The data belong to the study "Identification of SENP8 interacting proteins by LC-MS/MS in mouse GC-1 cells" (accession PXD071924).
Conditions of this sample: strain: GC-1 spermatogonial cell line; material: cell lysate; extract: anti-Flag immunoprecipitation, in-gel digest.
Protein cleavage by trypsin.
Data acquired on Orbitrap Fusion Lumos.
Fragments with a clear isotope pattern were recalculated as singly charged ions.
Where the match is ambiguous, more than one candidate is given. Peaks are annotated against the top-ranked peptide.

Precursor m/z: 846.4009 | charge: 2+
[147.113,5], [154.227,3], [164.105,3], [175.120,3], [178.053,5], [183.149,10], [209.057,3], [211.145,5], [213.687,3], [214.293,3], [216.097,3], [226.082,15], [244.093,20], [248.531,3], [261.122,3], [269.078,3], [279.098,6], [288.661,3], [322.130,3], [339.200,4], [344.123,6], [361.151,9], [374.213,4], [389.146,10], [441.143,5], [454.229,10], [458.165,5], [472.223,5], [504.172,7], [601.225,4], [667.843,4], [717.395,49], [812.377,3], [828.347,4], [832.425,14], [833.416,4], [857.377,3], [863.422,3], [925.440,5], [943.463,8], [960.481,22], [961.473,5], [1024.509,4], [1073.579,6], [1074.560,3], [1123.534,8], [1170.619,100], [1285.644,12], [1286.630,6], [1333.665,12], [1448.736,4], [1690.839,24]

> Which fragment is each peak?
ion	m/z
y1 +K	147.113
y6	717.395
y7 +D	832.425
y8 +Q	960.481
y10 +PI	1170.619
y11 +D	1285.644
b2 +EN	244.093
y8-NH3	943.463
b2-H2O	226.082
b3-H2O	389.146
b4-H2O	504.172
b5-H2O	601.225
a2	216.097
PI-CO internal	183.149
PI internal	211.145
YD internal	279.098
PIQ internal	339.200
DPIQ internal	454.229
PC[Carbamidomethyl]TL internal	472.223

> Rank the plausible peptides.
ENYDPIQDPC[Carbamidomethyl]TLVK - almost certain

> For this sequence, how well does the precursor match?
The expected m/z is 846.4009, making the error 0.0 ppm.

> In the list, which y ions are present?
y1, y6, y7, y8, y10 and y11.

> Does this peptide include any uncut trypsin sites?
Zero missed sites.

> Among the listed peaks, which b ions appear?
b2.